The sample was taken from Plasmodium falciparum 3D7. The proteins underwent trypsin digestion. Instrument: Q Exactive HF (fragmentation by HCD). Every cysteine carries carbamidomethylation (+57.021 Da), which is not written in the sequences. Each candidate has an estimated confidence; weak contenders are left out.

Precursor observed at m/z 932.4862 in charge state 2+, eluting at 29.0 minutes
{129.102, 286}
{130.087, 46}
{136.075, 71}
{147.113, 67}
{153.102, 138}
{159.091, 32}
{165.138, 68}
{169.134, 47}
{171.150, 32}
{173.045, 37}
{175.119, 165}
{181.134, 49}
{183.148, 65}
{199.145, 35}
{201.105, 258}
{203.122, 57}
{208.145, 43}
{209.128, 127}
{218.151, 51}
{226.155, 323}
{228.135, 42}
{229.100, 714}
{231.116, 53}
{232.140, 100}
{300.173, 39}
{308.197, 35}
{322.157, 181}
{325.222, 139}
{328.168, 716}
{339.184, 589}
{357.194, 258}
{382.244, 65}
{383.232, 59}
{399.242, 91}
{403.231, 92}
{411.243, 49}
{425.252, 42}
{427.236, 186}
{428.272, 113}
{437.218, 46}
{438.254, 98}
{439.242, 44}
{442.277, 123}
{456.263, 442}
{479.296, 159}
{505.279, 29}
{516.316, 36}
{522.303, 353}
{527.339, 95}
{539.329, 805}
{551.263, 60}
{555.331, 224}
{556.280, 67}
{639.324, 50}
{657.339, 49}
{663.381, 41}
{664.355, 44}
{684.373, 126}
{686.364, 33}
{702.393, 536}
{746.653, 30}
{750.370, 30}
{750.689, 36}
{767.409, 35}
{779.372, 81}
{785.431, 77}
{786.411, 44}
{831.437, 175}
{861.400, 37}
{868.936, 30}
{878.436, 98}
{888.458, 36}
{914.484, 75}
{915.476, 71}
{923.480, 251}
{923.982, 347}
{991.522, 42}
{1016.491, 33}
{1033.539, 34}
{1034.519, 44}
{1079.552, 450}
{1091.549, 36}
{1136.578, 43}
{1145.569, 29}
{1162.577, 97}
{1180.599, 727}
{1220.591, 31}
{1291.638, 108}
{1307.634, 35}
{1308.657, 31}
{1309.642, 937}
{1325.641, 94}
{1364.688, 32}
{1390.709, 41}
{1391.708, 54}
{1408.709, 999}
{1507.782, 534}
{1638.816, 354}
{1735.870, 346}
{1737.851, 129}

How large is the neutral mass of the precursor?
Computed: 1862.958 Da. Method: (m/z − 1.00728) × 2.

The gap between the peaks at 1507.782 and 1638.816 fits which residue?
The gap comes to 131.034. The residue that fits is methionine (M), residue mass 131.040.

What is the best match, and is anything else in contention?
KPMVVETFTEYPPLGR - 99%

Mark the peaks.
1408.709 → y12
1309.642 → y11
539.329 → y5
1180.599 → y10
328.168 → internal PMV
229.100 → internal PM
339.184 → b3-H2O
702.393 → y6
1507.782 → y13
1079.552 → y9
456.263 → b4
1638.816 → y14
522.303 → y5-NH3
923.982 → prec-H2O 2+ iso1
1735.870 → y15
226.155 → b2
201.105 → internal PM-CO
357.194 → b3
923.480 → prec-H2O 2+
555.331 → b5
427.236 → internal PMVV
831.437 → y7
175.119 → y1
209.128 → b2-NH3
684.373 → b6
442.277 → y4
428.272 → a4
1291.638 → y11-H2O
232.140 → y2
438.254 → b4-H2O
1162.577 → b10
527.339 → a5
1325.641 → b11
914.484 → b8-H2O
136.075 → Imm-Y
556.280 → internal PMVVE
203.122 → internal MV-CO
1391.708 → y12-H2O iso1
231.116 → internal MV
208.145 → b2-H2O
425.252 → y4-NH3
1390.709 → y12-H2O
1307.634 → b11-H2O
767.409 → b7-H2O
308.197 → internal PPL
199.145 → internal VV
1033.539 → b9
171.150 → internal VV-CO